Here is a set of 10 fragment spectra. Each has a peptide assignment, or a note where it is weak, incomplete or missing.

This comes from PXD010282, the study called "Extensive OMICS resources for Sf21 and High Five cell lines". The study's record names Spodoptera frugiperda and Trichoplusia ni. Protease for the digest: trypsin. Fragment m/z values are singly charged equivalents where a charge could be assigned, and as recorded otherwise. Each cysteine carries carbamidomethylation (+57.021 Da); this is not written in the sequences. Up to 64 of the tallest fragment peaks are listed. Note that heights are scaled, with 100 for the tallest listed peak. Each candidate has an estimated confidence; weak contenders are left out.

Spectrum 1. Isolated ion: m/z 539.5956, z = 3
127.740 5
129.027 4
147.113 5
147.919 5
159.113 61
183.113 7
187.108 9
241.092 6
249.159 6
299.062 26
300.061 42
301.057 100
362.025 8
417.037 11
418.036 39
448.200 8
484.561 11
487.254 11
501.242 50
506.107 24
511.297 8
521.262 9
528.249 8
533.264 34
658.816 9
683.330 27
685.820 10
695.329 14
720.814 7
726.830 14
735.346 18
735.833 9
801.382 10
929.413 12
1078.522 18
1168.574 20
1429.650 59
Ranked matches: unidentified

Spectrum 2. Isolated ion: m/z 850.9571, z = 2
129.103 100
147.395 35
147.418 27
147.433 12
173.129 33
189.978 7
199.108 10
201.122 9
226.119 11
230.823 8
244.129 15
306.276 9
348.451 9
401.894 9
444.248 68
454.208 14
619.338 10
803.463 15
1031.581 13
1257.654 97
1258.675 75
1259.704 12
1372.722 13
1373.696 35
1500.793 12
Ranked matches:
1. KSEVIVTPSSTAQPEK	25%
Labelled peaks:
129.103 100 y1-H2O
147.395 35 none
147.418 27 none
147.433 12 none
173.129 33 none
189.978 7 none
199.108 10 b2-NH3
201.122 9 none
226.119 11 none
230.823 8 none
244.129 15 none
306.276 9 none
348.451 9 none
401.894 9 none
444.248 68 b4
454.208 14 none
619.338 10 none
803.463 15 none
1031.581 13 none
1257.654 97 y12
1258.675 75 none
1259.704 12 none
1372.722 13 none
1373.696 35 none
1500.793 12 none

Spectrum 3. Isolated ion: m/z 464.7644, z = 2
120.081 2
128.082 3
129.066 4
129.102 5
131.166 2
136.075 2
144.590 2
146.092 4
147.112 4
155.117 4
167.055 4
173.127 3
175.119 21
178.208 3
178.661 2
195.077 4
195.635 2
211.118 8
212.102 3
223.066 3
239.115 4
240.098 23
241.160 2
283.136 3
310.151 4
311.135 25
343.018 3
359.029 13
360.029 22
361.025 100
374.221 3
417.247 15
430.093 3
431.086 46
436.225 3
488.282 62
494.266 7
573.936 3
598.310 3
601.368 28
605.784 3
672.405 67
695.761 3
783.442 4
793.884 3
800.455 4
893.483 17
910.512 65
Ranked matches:
1. QQALALER	99%
Chemical formula: C39H69N13O13; Calculated monoisotopic mass: 927.5138 Da; Precursor mass error: +0.5 ppm; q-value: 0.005
Labelled peaks:
120.081 2 none
128.082 3 none
129.066 4 none
129.102 5 none
131.166 2 none
136.075 2 none
144.590 2 none
146.092 4 none
147.112 4 none
155.117 4 none
167.055 4 none
173.127 3 none
175.119 21 y1
178.208 3 none
178.661 2 none
195.077 4 none
195.635 2 none
211.118 8 none
212.102 3 none
223.066 3 none
239.115 4 b2-H2O
240.098 23 b2-NH3
241.160 2 none
283.136 3 none
310.151 4 b3-H2O
311.135 25 b3-NH3
343.018 3 none
359.029 13 none
360.029 22 none
361.025 100 none
374.221 3 none
417.247 15 y3
430.093 3 none
431.086 46 none
436.225 3 none
488.282 62 y4
494.266 7 none
573.936 3 none
598.310 3 none
601.368 28 y5
605.784 3 none
672.405 67 y6
695.761 3 none
783.442 4 y7-NH3
793.884 3 none
800.455 4 none
893.483 17 none
910.512 65 none

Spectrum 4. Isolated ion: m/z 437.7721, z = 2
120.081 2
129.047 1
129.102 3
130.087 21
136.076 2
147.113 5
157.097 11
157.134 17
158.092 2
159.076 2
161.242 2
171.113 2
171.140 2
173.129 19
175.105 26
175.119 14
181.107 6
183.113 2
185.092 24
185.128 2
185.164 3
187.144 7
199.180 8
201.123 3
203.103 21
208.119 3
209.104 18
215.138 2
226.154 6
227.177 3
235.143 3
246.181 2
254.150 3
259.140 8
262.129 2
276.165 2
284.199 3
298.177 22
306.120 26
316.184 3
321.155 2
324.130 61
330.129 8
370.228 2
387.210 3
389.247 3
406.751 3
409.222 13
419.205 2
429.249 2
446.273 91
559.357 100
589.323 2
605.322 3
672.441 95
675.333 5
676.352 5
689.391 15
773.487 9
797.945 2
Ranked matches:
1. TTLLGLTR	99%
Chemical formula: C38H71N11O12; Calculated monoisotopic mass: 873.5284 Da; Precursor mass error: +1.5 ppm; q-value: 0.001
Labelled peaks:
120.081 2 none
129.047 1 none
129.102 3 none
130.087 21 none
136.076 2 none
147.113 5 none
157.097 11 none
157.134 17 none
158.092 2 y1-NH3
159.076 2 none
161.242 2 none
171.113 2 int LG
171.140 2 none
173.129 19 none
175.105 26 none
175.119 14 y1
181.107 6 none
183.113 2 none
185.092 24 b2-H2O
185.128 2 none
185.164 3 none
187.144 7 int TL-CO
199.180 8 int LL-CO
201.123 3 none
203.103 21 b2
208.119 3 none
209.104 18 none
215.138 2 int TL
226.154 6 none
227.177 3 int LL
235.143 3 none
246.181 2 none
254.150 3 none
259.140 8 y2-NH3
262.129 2 none
276.165 2 y2
284.199 3 int LLG
298.177 22 b3-H2O
306.120 26 none
316.184 3 b3
321.155 2 none
324.130 61 none
330.129 8 none
370.228 2 none
387.210 3 none
389.247 3 y3
406.751 3 none
409.222 13 none
419.205 2 none
429.249 2 y4-NH3
446.273 91 y4
559.357 100 y5
589.323 2 none
605.322 3 none
672.441 95 y6
675.333 5 none
676.352 5 none
689.391 15 none
773.487 9 y7
797.945 2 none

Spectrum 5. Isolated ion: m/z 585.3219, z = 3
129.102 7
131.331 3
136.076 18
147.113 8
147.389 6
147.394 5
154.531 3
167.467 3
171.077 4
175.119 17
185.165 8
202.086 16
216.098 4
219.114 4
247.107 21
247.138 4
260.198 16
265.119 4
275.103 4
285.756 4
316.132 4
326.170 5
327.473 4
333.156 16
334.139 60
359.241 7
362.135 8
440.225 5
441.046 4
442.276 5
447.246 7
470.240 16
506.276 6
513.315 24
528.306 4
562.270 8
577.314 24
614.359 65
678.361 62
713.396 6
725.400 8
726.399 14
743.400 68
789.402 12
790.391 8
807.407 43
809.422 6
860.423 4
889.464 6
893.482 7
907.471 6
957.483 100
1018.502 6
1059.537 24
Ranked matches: none found

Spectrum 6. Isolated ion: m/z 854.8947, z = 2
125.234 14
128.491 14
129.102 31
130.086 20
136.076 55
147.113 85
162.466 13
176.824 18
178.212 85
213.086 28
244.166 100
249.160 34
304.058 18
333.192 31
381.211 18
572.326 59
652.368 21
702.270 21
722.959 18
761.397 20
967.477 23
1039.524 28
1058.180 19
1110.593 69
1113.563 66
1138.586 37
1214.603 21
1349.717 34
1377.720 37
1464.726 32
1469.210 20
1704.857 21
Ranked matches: unassigned

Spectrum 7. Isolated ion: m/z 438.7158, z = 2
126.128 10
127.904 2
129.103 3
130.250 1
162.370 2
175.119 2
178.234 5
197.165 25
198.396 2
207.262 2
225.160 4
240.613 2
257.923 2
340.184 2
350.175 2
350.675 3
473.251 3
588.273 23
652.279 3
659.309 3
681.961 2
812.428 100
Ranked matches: no reliable match

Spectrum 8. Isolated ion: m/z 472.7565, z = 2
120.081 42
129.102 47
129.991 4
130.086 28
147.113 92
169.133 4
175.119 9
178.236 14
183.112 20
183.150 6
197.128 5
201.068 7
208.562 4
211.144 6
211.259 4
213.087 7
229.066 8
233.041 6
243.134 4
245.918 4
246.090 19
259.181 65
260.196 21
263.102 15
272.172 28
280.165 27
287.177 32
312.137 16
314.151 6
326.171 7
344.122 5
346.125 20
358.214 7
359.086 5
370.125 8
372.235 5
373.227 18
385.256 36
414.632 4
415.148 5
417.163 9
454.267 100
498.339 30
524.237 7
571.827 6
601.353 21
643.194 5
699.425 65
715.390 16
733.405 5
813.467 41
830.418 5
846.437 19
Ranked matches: no confident match

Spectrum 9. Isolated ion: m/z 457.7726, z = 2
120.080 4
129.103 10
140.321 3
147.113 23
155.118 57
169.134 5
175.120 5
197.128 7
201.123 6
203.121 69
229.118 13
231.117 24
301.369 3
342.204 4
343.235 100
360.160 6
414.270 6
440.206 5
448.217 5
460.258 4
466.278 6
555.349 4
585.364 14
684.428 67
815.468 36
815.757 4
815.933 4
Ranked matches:
1. VMVEIPVK	90%
Chemical formula: C42H75N9O11S; Calculated monoisotopic mass: 913.5307 Da; Precursor mass error: -0.0 ppm; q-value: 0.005
Labelled peaks:
120.080 4 none
129.103 10 y1-H2O
140.321 3 none
147.113 23 y1
155.118 57 none
169.134 5 int PV-CO
175.120 5 none
197.128 7 int PV
201.123 6 int VE-CO
203.121 69 a2
229.118 13 int VE
231.117 24 b2
301.369 3 none
342.204 4 int VEI
343.235 100 y3
360.160 6 int MVE
414.270 6 none
440.206 5 none
448.217 5 none
460.258 4 none
466.278 6 none
555.349 4 none
585.364 14 y5
684.428 67 y6
815.468 36 y7
815.757 4 none
815.933 4 none

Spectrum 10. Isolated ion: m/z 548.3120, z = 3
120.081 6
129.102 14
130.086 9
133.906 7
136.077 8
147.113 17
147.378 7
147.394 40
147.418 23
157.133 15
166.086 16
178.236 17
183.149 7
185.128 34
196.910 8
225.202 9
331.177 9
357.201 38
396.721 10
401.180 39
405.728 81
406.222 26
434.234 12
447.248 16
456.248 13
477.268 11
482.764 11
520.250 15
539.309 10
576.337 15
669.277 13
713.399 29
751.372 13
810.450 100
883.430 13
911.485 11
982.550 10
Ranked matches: none found